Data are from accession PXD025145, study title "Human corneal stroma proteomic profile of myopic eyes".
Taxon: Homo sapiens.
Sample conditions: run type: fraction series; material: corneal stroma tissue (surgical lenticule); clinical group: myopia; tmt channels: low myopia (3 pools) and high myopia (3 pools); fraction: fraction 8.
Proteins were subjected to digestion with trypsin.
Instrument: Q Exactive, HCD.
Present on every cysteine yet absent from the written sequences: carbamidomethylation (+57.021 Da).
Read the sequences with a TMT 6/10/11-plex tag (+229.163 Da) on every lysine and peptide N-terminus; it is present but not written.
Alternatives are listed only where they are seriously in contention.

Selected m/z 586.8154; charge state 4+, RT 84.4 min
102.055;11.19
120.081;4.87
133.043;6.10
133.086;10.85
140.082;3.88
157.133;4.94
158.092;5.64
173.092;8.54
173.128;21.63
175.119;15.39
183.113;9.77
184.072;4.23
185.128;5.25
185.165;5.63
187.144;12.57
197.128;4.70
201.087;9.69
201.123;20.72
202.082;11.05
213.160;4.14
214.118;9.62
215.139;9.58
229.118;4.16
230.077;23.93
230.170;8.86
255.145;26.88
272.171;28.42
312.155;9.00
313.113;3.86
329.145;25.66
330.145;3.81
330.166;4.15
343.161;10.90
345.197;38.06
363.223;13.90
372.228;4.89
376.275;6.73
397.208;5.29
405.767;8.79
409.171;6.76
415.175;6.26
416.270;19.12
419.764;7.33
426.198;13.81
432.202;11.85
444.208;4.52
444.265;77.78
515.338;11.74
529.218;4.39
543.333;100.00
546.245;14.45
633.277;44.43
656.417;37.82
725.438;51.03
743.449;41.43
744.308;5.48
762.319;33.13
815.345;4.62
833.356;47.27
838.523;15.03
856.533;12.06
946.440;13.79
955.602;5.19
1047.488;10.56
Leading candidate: DVVLSIVNDLTIAESNCPR, secure, 99%
Formula: C97[13C]4H171N26[15N]O34S | Calculated mass: 2343.2307 Da | Error: +0.8 ppm | Intensity explained: 91% | Backbone bonds with an ion: 16 of 18 | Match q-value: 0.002 | Source protein: Collagen alpha-3(VI) chain (COL6A3, P12111) | Neutral mass: 2343.232 Da | Stretches of unproven order: N8-L10
Interpreted peaks: [(102.055, "imm E"), (133.043, "imm C(cam)"), (157.133, "internal IA-CO"), (158.092, "y1-NH3"), (173.092, "internal AE-CO"), (173.128, "internal LS-CO"), (175.119, "y1"), (183.113, "internal LS-H2O"), (184.072, "internal SN-H2O"), (185.128, "internal IA"), (185.165, "internal VL-CO"), (187.144, "internal LT-CO"), (197.128, "internal LT-H2O"), (201.087, "internal AE"), (201.123, "internal LS"), (202.082, "internal SN"), (213.160, "internal VL"), (214.118, "internal VN"), (215.139, "internal LT"), (229.118, "internal DL"), (230.077, "internal ND"), (230.170, "tag ion"), (255.145, "y2-NH3"), (272.171, "y2"), (312.155, "internal DLT-H2O"), (329.145, "internal VND"), (330.166, "internal DLT"), (343.161, "internal NDL"), (345.197, "b1"), (415.175, "y3-NH3"), (416.270, "a2"), (432.202, "y3"), (444.208, "internal NDLT"), (444.265, "b2"), (515.338, "a3"), (529.218, "y4-NH3"), (543.333, "b3"), (546.245, "y4"), (633.277, "y5"), (656.417, "b4"), (725.438, "b5-H2O"), (743.449, "b5"), (744.308, "y6-H2O"), (762.319, "y6"), (815.345, "y7-H2O"), (833.356, "y7"), (838.523, "b6-H2O"), (856.533, "b6"), (946.440, "y8"), (955.602, "b7"), (1047.488, "y9")]